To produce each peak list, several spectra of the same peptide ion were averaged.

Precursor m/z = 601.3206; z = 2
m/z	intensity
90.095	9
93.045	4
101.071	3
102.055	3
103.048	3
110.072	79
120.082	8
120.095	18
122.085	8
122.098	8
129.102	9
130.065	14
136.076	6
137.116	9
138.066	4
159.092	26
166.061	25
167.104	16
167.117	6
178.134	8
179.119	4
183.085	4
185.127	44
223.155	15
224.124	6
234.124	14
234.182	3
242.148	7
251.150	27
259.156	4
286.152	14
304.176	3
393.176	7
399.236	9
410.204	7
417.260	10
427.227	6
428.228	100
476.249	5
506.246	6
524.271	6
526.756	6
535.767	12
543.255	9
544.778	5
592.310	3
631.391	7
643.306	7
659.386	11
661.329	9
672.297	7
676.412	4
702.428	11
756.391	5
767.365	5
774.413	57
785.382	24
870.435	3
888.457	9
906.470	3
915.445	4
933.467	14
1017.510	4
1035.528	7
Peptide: IHR[Label:13C(6)15N(4)]LEDWGR[Label:13C(6)15N(4)] - 0.99
PTMs: a heavy SILAC label on R3 and a heavy SILAC label on R9 | Matched intensity: 58% | Bonds covered: 8 of 8 | Order taken from the database: none
Peak labels: 102.055 imm E, 110.072 imm H, 159.092 imm W, 167.117 y(1)-H2O+, 185.127 y(1)+, 223.155 a(2)+, 242.148 y(2)+, 251.150 b(2)+, 304.176 HR[Label:13C(6)15N(4)] internal, 417.260 b(3)+, 428.228 y(3)+, 476.249 y(7)++, 524.271 R[Label:13C(6)15N(4)]LED internal, 543.255 y(4)+, 544.778 y(8)++, 592.310 precursor-H2O++, 631.391 a(5)+, 659.386 b(5)+, 672.297 y(5)+, 767.365 y(6)-H2O+, 774.413 b(6)+, 785.382 y(6)+, 1017.510 b(8)+

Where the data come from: The biological material was derived from Escherichia coli. Peptides were fragmented with HCD.